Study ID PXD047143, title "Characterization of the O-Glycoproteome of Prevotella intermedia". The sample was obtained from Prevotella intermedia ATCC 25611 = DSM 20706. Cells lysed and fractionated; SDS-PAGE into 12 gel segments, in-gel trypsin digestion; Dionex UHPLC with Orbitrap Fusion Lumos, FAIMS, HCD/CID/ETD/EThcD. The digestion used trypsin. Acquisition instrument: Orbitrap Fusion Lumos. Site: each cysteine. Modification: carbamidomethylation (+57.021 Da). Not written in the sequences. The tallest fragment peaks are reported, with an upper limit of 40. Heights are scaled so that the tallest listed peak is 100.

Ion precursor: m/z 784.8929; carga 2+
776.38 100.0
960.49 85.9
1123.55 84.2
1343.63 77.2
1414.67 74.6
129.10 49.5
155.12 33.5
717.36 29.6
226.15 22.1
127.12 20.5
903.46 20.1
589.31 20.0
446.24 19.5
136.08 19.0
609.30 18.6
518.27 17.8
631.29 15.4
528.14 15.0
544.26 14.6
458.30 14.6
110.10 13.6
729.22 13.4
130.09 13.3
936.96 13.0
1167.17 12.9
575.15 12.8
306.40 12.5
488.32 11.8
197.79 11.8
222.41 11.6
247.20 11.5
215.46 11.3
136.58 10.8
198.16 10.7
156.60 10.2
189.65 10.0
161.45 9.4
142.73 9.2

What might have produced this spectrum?
(+26.02)-KAGYYGSVQAGANTR
ID confidence: 0.90

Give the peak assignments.
127.12: a(1)
136.08: immonium Y
155.12: b(1)
198.16: a(2)
226.15: b(2)
446.24: b(4)
518.27: y(5)
589.31: y(6)
609.30: b(5)
717.36: y(7)
776.38: parent-17^2
903.46: y(9)
960.49: y(10)
1123.55: y(11)
1343.63: y(13)
1414.67: y(14)